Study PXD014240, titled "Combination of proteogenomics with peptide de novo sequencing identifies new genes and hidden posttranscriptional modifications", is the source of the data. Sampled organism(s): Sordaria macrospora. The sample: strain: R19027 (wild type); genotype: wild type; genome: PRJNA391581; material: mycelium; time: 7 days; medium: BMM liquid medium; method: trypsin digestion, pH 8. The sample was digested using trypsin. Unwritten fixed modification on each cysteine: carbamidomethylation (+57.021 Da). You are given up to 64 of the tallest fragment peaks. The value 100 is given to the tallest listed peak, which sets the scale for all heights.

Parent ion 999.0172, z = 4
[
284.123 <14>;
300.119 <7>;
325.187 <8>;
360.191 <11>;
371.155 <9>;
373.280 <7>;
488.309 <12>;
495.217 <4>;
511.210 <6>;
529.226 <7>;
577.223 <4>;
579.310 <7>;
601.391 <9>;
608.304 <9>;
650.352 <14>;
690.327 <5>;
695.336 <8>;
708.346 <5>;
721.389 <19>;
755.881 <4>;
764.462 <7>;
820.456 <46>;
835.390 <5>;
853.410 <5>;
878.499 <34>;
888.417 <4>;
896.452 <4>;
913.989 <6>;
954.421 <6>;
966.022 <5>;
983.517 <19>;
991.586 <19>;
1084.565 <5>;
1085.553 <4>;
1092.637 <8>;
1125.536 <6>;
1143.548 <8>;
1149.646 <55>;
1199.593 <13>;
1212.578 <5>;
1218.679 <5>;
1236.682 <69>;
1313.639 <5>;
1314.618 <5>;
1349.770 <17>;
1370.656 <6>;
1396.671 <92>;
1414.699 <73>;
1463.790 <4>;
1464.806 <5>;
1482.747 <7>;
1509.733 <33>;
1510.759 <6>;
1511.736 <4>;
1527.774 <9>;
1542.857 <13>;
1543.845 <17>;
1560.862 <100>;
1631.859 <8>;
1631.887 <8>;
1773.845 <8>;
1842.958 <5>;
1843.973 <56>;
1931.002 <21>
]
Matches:
* SPSPPLAAVYTDNTLYTISASPDAPNLSGTINYLDLLK | very strong, 99%
Modified residues: none; Monoisotopic mass: 3992.0306 Da; Precursor error: +2.3 ppm; Matched intensity: 86%; Cleavages seen: 25 of 37; Protein: Uncharacterized protein (SMACR_06385, A0A8S8ZIQ0); Species: Sordaria macrospora; Neutral mass: 3992.040 Da
Peaks accounted for:
1560.862: y14
1396.671: b14-H2O
1414.699: b14
1236.682: y11
1843.973: y17
1149.646: y10
820.456: b9
878.499: y7
1509.733: b15-H2O
1931.002: y18
983.517: b10
721.389: b8
991.586: y8
1349.770: y12
1543.845: y14-NH3
284.123: int. PDA
650.352: b7
1199.593: b12
1542.857: y14-H2O
488.309: y4
371.155: int. ASPD
601.391: y5
1527.774: b15
608.304: int. PDAPNL
325.187: int. PNL
1773.845: b17-H2O
1092.637: y9
1631.887: y15
373.280: y3
764.462: y6
300.119: int. SPD
579.310: b6
1510.759: b15-NH3
913.989: y17-NH3++
1313.639: b13
966.022: y18++
1084.565: b11
1218.679: y11-H2O
495.217: int. PDAPN
1463.790: y13